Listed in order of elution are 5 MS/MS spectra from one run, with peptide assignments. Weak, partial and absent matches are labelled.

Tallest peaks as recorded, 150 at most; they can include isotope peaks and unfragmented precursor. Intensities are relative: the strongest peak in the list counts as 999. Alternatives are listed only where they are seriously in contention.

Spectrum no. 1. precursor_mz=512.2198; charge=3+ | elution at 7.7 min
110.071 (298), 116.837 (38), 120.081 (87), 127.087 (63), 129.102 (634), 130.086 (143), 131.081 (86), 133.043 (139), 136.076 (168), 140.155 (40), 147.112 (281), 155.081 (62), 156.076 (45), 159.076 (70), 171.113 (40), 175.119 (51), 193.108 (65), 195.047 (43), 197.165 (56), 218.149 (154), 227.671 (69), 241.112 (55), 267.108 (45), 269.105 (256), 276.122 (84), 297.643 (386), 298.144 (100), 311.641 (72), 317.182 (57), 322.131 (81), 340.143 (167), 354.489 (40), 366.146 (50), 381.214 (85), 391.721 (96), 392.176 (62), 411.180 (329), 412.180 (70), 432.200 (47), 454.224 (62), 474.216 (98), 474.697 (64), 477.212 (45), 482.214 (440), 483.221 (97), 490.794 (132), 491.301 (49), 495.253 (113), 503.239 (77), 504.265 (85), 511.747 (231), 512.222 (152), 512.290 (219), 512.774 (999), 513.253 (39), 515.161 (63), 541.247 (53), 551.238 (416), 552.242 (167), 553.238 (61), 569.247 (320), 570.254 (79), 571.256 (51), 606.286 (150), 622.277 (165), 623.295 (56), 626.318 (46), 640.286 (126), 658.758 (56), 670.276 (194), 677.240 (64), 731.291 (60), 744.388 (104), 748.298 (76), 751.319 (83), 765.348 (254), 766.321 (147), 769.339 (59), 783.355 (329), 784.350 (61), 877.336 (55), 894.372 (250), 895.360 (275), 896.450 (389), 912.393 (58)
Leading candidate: HMAAASAEC[+57.0215]Q[-17.0265]NYAK
Est. probability: 35%
Matched peaks: y1 (147.112), y2 (218.149), y3 (381.214), y4 (495.253), y5 (606.286), y6 (766.321), y7 (895.360), b2 (269.105), b3 (340.143), b4 (411.180), b5 (482.214), b6 (569.247), b7 (640.286), b8 (769.339), y1-H2O (129.102), y1-NH3 (130.086), y7-H2O (877.336), y8-H2O 2+ (474.697), b3-H2O (322.131), b6-H2O (551.238), b6-H2O 2+ (276.122), b7-H2O (622.277), b7-H2O 2+ (311.641), b8-H2O (751.319), a2 (241.112), a5 (454.224), internal AS-CO (131.081), internal AS (159.076), imm(H) (110.071), imm(C(cam)) (133.043), imm(Y) (136.076), b4 iso1 (412.180), b5 iso1 (483.221), b6-H2O iso1 (552.242), b6 iso1 (570.254), b6 iso2 (571.256)

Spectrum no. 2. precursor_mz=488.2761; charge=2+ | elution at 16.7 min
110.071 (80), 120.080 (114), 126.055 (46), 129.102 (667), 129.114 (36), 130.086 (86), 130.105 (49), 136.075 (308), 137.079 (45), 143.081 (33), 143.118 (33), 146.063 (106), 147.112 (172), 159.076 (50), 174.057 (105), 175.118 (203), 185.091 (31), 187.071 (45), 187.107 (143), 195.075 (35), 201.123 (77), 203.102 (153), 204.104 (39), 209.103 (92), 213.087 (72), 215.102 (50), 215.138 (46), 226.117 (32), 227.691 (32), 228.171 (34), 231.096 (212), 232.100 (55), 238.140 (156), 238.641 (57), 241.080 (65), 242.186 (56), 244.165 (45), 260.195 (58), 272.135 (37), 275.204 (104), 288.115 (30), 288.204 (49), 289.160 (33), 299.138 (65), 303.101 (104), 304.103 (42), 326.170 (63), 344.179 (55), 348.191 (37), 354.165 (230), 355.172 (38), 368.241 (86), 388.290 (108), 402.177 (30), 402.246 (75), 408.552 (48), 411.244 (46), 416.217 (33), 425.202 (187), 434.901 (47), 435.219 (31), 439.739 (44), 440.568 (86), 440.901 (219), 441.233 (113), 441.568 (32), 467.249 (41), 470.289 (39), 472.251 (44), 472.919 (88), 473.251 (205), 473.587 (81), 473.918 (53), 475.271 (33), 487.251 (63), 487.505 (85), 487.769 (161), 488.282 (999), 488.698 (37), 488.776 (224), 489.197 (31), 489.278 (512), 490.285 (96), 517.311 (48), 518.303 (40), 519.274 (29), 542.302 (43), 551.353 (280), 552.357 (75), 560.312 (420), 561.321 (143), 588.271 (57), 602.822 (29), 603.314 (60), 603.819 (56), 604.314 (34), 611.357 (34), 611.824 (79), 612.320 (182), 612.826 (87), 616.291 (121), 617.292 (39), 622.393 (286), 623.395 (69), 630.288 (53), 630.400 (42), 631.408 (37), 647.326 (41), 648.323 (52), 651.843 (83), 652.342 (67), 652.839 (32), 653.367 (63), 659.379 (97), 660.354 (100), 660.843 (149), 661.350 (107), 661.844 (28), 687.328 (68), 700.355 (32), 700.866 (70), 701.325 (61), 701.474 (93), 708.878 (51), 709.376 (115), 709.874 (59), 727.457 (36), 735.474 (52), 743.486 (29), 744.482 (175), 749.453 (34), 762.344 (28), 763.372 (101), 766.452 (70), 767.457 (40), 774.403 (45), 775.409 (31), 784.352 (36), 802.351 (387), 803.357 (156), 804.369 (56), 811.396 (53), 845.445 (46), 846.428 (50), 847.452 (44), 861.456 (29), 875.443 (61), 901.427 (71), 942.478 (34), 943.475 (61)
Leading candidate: [-18.0106]-EELAYLKK
Est. probability: 75%
Matched peaks: y1 (147.112), y2 (275.204), y3 (388.290), y4 (551.353), y5 (622.393), y6 (735.474), y6 2+ (368.241), b2 (241.080), b3 (354.165), b4 (425.202), b5 (588.271), y1-H2O (129.102), y1-NH3 (130.086), a2 (213.087), a3 (326.170), internal LAY (348.191), imm(Y) (136.075), y1-H2O iso1 (130.105), imm(Y) iso1 (137.079), b3 iso1 (355.172), y4 iso1 (552.357), y5 iso1 (623.395)

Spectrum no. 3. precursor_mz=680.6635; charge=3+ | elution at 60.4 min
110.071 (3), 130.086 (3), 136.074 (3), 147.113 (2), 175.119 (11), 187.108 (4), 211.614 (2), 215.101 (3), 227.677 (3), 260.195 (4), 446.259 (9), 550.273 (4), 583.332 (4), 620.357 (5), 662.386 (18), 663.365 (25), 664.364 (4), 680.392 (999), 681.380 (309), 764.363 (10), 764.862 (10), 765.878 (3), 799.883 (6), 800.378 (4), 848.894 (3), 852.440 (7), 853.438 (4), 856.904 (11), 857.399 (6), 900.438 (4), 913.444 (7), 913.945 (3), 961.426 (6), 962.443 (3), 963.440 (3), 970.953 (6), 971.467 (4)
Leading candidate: VDINAPDVDVQGPDWHLK with a sodium ion in place of a proton (+21.982 Da) (unlocalised)
Est. probability: 90%
Species: Homo sapiens
Matched peaks: y1 (147.113), y2 (260.195), y4 (583.332), y7 (852.440), y13 2+ (764.363), y14 2+ (799.883), y15 2+ (856.904), y16 2+ (913.444), y17 2+ (970.953), b2 (215.101), b9 (961.426), y1-NH3 (130.086), y17-NH3 2+ (962.443), a2 (187.108), imm(H) (110.071), y13 2+ iso1 (764.862), y14 2+ iso1 (800.378), y7 iso1 (853.438), y15 2+ iso1 (857.399), y16 2+ iso1 (913.945)

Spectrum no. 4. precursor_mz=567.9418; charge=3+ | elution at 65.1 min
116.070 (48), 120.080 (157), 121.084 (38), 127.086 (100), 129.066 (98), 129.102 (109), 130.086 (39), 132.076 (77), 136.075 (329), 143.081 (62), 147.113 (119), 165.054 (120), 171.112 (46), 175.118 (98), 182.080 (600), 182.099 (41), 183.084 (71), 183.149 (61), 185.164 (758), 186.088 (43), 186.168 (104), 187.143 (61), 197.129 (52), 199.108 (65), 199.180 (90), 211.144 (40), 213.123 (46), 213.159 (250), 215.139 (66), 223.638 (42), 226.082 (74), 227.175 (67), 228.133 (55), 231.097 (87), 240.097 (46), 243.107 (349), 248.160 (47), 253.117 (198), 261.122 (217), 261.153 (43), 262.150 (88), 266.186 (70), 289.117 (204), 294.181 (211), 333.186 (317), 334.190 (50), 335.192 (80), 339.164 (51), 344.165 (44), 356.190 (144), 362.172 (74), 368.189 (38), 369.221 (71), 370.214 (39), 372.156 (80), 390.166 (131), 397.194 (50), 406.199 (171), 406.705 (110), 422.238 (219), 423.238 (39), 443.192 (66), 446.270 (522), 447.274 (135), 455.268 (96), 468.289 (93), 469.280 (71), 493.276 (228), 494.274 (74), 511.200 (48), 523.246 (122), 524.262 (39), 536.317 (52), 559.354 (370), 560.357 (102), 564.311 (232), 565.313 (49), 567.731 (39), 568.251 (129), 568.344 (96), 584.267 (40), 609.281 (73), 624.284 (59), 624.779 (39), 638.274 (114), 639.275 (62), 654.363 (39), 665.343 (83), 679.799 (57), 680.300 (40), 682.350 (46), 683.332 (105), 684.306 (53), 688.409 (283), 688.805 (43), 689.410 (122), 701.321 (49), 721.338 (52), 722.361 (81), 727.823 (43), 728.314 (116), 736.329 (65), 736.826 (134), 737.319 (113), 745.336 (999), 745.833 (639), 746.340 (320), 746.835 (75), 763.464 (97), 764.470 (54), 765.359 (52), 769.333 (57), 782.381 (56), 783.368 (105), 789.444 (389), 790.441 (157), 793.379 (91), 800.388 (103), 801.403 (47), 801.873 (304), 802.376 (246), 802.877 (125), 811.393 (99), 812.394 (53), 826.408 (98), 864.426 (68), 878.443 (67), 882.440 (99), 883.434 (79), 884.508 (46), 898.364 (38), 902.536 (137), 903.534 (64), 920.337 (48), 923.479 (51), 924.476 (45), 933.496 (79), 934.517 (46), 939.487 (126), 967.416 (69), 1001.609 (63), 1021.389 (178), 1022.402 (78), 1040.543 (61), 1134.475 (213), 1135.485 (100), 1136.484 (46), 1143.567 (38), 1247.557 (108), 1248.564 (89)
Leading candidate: VINQILTEMDGMSTK + a sodium ion in place of a proton (+21.982 Da) (site open)
Est. probability: 90%
Species: Homo sapiens
Matched peaks: y1 (147.113), y2 (248.160), y3 (335.192), y5 (523.246), y6 (638.274), y8 (920.337), y9 (1021.389), y9 2+ (511.200), y10 (1134.475), y11 (1247.557), y11 2+ (624.284), y13 2+ (745.336), y14 2+ (801.873), b2 (213.159), b8 (933.496), y1-H2O (129.102), y1-NH3 (130.086), y2-NH3 2+ (116.070), y12-NH3 2+ (679.799), y13-H2O 2+ (736.329), y13-NH3 2+ (736.826), a2 (185.164), internal INQ (356.190), a2 iso1 (186.168), y6 iso1 (639.275), y12-NH3 2+ iso1 (680.300), y13 2+ iso1 (745.833), y13 2+ iso2 (746.340), y13 2+ iso3 (746.835), y14 2+ iso1 (802.376), y14 2+ iso2 (802.877), y10 iso1 (1135.485), y10 iso2 (1136.484), y11 iso1 (1248.564)

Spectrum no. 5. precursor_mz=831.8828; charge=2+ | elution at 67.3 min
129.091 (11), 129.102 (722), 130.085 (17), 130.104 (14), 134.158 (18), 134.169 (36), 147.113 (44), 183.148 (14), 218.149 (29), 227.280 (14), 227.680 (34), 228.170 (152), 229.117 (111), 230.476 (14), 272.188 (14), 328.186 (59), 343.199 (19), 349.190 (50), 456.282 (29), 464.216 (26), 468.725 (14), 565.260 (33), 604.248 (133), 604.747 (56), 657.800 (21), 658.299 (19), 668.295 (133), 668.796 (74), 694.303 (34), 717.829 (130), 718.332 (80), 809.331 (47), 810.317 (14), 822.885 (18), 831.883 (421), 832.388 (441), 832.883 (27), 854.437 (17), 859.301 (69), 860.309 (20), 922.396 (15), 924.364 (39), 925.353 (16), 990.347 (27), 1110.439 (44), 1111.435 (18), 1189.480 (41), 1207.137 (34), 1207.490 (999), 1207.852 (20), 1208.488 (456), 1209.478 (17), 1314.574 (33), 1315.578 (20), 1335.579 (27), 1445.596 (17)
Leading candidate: LDVKPWDDETDMAK
Est. probability: 99%
Monoisotopic mass: 1661.7607 Da | Species: Homo sapiens | Peptide ends: one end was not made by the enzyme | Order not shown by the fragments: L1-D2
Matched peaks: y1 (147.113), y2 (218.149), y3 (349.190), y4 (464.216), y5 (565.260), y6 (694.303), y7 (809.331), y8 (924.364), y9 (1110.439), y10 (1207.490), y10 2+ (604.248), y11 (1335.579), y11 2+ (668.295), y12 2+ (717.829), b2 (229.117), b3 (328.186), b4 (456.282), b7 (854.437), b11 (1314.574), b11 2+ (657.800), y1-H2O (129.102), y1-NH3 (130.085), y10-H2O (1189.480), prec-H2O 2+ (822.885), prec 2+ (831.883), internal VK (228.170), internal DVK (343.199), y1-H2O iso1 (130.104), y10 2+ iso1 (604.747), b11 2+ iso1 (658.299), y11 2+ iso1 (668.796), y12 2+ iso1 (718.332), prec 2+ iso1 (832.388), prec 2+ iso2 (832.883), y9 iso1 (1111.435), y10 iso1 (1208.488), b11 iso1 (1315.578)

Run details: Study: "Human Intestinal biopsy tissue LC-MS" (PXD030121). Organism(s): Homo sapiens. Sample details: material: colon biopsy tissue; clinical group: severe ulcerative colitis; treatment: none (no infliximab history). The proteins had been digested by trypsin. Recorded with HCD fragmentation (instrument: Orbitrap Exploris 480).